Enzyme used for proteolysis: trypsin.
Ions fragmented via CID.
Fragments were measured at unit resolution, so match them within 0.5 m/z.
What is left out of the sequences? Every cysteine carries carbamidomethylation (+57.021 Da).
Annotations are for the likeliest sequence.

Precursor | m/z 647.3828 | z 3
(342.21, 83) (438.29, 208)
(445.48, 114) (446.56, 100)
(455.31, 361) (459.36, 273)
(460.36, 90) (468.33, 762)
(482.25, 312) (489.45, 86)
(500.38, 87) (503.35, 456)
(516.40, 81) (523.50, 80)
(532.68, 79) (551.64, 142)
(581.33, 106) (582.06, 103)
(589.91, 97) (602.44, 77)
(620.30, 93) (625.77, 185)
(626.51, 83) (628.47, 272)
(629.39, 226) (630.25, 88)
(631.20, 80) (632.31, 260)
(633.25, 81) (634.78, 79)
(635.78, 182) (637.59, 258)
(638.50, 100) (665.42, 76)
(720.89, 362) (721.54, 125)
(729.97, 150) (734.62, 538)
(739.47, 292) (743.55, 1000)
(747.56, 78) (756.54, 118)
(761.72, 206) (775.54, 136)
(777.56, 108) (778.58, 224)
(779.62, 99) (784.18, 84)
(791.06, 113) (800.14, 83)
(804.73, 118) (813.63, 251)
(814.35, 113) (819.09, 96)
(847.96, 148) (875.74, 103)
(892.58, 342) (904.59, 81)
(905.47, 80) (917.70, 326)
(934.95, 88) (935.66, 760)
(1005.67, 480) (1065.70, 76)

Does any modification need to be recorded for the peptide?
The answer is no.

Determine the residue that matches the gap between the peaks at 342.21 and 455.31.
It works out to 113.10, which fits leucine or isoleucine (L/I) (residue mass 113.08).

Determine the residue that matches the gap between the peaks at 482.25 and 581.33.
The peaks are 99.08 apart, matching valine (V) with residue mass 99.07.

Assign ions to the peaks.
342.21 -> b4, 455.31 -> b5, 468.33 -> y9++, 482.25 -> y4, 503.35 -> b10++, 581.33 -> y5, 582.06 -> y11++, 720.89 -> b15-H2O++, 729.97 -> b15++, 734.62 -> y14-H2O++, 739.47 -> y7, 743.55 -> y14++, 778.58 -> b8, 800.14 -> y15++, 847.96 -> b17++, 892.58 -> b9 or y17++, 935.66 -> y9, 1005.67 -> b10

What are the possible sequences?
VGNALPLINIPVGTVVHNI
Confidence: 99%

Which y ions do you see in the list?
y4, y5, y7, y9, y11, y14 and y15.

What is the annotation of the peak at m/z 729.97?
The ion b15++ gives the peak at m/z 729.97; it corresponds to the first 15 residues (VGNALPLINIPVGTV), charge 2+.

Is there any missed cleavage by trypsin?
Count: 0.